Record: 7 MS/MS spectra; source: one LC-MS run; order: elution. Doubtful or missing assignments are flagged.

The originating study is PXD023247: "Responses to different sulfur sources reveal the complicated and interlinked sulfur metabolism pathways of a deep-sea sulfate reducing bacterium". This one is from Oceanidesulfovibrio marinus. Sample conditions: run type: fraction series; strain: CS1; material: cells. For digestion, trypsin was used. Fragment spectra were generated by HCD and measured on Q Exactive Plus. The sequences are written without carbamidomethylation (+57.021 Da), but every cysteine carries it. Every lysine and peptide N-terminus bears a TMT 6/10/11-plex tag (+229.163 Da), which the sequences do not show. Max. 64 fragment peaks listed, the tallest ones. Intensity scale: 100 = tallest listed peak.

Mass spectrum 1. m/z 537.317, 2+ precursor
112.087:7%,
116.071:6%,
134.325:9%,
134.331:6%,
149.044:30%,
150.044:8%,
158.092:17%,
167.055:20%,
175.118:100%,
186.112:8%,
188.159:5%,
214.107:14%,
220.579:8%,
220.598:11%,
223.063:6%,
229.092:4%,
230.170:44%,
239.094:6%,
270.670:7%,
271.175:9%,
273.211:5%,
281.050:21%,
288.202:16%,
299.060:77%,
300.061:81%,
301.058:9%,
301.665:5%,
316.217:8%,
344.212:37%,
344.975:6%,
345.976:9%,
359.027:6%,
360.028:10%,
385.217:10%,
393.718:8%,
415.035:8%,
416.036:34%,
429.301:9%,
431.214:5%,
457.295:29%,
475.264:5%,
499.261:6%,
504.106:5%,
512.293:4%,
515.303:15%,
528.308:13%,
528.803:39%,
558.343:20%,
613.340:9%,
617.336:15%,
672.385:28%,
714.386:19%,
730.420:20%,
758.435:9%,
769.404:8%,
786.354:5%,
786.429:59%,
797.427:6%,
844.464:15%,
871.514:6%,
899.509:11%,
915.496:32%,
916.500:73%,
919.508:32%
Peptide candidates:
1) NITNNIR [0.99]
Share of listed intensity explained: 44% | Cleavages seen: 6 of 6
What each peak is: Imm-R-NH3 at 112.087 | y1-NH3 at 158.092 | y1 at 175.118 | cleaved tag at 230.170 | y2-NH3 at 271.175 | y2 at 288.202 | a1 at 316.217 | b1 at 344.212 | y3-NH3 at 385.217 | a2 at 429.301 | b2 at 457.295 | y4-NH3 at 499.261 | p-H2O^2 at 528.308 | p-NH3^2 at 528.803 | b3 at 558.343 | y5 at 617.336 | b4 at 672.385 | y6 at 730.420 | a5 at 758.435 | b5-NH3 at 769.404 | b5 at 786.429 | a6 at 871.514 | b6 at 899.509

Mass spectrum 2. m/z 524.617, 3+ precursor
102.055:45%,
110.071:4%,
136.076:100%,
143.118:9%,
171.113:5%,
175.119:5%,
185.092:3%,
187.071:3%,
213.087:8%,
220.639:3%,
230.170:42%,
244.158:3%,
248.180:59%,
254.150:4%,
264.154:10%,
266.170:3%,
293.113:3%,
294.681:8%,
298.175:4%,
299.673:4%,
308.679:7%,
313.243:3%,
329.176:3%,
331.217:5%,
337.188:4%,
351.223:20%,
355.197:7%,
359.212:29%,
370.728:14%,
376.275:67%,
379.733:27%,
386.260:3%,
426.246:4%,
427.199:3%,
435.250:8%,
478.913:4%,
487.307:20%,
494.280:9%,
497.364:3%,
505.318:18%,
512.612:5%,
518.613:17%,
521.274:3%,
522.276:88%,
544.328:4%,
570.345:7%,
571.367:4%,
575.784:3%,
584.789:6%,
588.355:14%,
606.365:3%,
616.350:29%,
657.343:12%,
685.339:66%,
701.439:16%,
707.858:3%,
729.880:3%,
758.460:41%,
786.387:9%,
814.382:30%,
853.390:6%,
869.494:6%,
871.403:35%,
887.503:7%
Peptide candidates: no reliable match

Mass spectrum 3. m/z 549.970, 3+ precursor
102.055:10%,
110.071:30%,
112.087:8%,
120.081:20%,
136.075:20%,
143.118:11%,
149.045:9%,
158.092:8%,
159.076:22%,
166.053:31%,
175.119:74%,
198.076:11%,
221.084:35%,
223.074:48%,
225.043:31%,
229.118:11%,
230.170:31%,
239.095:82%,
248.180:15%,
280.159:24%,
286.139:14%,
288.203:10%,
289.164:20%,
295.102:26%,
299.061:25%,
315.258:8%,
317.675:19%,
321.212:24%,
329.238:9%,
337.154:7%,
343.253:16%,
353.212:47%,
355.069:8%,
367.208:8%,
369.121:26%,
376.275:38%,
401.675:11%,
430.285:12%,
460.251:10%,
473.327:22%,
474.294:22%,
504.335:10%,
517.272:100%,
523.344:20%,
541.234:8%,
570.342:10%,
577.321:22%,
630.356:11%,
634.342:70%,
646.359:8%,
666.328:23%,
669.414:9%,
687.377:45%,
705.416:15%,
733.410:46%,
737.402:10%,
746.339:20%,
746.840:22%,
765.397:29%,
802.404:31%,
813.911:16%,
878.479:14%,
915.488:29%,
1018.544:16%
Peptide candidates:
1) VTM(+15.99)GVLN(+0.98)GIGAVDR [0.99]
Share of listed intensity explained: 38% | Cleavages seen: 11 of 13
What each peak is: Imm-R-NH3 at 112.087 | y1-NH3 at 158.092 | y1 at 175.119 | cleaved tag at 230.170 | internal-LN(+0.98)G at 286.139 | b1 at 329.238 | b2 at 430.285 | y4 at 460.251 | y5 at 517.272 | b4-CH4SO at 570.342 | b3 at 577.321 | y6 at 630.356 | b4 at 634.342 | b5-CH4SO at 669.414 | y7 at 687.377 | a5 at 705.416 | b5 at 733.410 | y8 at 802.404 | y9 at 915.488 | b8 at 1018.544

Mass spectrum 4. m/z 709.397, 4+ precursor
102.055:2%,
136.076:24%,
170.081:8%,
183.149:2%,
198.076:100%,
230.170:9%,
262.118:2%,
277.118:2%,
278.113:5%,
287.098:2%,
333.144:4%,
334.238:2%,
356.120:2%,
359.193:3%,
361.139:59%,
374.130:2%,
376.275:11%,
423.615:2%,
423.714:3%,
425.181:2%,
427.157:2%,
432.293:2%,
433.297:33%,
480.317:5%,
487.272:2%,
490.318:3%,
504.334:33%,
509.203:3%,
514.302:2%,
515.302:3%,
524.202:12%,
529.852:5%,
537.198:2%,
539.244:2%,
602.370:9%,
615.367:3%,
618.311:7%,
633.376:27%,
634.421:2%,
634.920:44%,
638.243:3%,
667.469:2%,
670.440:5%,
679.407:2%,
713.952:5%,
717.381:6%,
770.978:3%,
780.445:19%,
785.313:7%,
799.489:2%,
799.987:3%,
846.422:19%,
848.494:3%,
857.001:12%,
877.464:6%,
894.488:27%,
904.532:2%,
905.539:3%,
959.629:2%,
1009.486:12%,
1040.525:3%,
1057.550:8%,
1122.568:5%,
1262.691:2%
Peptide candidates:
1) EQMVEYLN(+0.98)GNSAPIVKPEK [0.95]
Share of listed intensity explained: 34% | Cleavages seen: 15 of 18
What each peak is: Imm-E at 102.055 | Imm-Y at 136.076 | cleaved tag at 230.170 | internal-N(+0.98)GN at 287.098 | internal-N(+0.98)GNS at 374.130 | y1 at 376.275 | y7^3 at 423.615 | y4^2 at 480.317 | b2 at 487.272 | y5^2 at 529.852 | y3 at 602.370 | b3 at 618.311 | y7^2 at 634.920 | internal-PIVK at 667.469 | y8^2 at 670.440 | y9^2 at 713.952 | b4 at 717.381 | y10^2 at 770.978 | y11^2 at 799.489 | y11^2 iso1 at 799.987 | b5 at 846.422 | y12-NH3^2 at 848.494 | y12^2 at 857.001 | y13-H2O^2 at 904.532 | y4 at 959.629 | b6 at 1009.486 | b7 at 1122.568

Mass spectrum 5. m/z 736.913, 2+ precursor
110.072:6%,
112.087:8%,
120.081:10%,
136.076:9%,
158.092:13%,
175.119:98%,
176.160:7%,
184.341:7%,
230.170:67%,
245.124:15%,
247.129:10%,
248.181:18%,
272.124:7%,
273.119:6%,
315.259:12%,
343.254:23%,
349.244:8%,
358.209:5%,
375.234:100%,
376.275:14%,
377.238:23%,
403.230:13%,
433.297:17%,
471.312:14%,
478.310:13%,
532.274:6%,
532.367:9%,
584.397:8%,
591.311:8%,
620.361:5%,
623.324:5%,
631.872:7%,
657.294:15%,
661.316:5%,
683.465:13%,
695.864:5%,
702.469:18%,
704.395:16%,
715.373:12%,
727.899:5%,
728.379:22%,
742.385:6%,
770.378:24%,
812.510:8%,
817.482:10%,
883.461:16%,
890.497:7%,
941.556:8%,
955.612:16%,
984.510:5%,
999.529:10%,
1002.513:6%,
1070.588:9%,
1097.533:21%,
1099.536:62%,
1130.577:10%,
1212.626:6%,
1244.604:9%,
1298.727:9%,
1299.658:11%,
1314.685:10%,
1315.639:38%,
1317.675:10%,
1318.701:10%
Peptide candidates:
1) LAGLEVEDIER [0.98]
Share of listed intensity explained: 31% | Cleavages seen: 6 of 10
What each peak is: Imm-R-NH3 at 112.087 | y1-NH3 at 158.092 | y1 at 175.119 | cleaved tag at 230.170 | a1 at 315.259 | b1 at 343.254 | b3 at 471.312 | y4 at 532.274 | b4 at 584.397 | y5 at 661.316 | p-H2O^2 at 727.899 | y6-H2O at 742.385 | b6 at 812.510 | b7 at 941.556 | y8-H2O at 984.510 | y8 at 1002.513 | y10 at 1130.577 | b10 at 1298.727

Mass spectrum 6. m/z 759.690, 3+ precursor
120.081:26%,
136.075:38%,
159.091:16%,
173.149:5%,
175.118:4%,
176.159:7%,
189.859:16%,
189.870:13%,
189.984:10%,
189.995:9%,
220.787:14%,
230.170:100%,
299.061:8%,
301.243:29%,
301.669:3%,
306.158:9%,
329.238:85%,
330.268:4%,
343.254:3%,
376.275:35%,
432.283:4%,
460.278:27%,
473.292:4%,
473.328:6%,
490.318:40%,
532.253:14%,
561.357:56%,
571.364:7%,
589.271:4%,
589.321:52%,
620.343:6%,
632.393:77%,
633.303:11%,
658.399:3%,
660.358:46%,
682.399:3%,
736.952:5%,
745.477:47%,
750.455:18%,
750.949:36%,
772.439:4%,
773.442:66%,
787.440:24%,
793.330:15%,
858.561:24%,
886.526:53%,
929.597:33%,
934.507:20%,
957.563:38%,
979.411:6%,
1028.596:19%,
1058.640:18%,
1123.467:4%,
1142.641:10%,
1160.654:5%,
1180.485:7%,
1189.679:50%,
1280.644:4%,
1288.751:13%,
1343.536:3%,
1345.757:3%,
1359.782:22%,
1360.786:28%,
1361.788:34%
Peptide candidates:
1) IIDSEFYGGSWCTPEMR [0.99]
Share of listed intensity explained: 22% | Cleavages seen: 13 of 16
What each peak is: Imm-F at 120.081 | Imm-Y at 136.075 | Imm-W at 159.091 | y1 at 175.118 | cleaved tag at 230.170 | y2 at 306.158 | b1 at 343.254 | y4 at 532.253 | b3 at 571.364 | y5 at 633.303 | b4 at 658.399 | b5 at 787.440 | y6 at 793.330 | b6 at 934.507 | y7 at 979.411 | y9 at 1123.467 | y10 at 1180.485 | b10-H2O at 1280.644 | y11 at 1343.536

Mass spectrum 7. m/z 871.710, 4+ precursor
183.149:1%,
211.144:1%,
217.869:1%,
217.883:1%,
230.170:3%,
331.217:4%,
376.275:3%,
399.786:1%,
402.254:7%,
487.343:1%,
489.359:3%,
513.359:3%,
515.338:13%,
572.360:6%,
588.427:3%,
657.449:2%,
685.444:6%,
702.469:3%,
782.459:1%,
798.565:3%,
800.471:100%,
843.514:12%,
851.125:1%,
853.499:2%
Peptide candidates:
1) GILPPGDELAMMQHTNADGSSTETPIVLK via the M+3 peak [0.40]
2) GILPPGDELAMMQHTN(+0.98)ADGSSTETPIVLK via the M+2 peak [0.15]
The extra dalton could be deamidation or an isotope peak.
What each peak is, assuming the first: cleaved tag at 230.170 | y1 at 376.275 | y5^2 at 399.786 | y2 at 489.359 | b3 at 513.359 | y3 at 588.427 | y5 at 798.565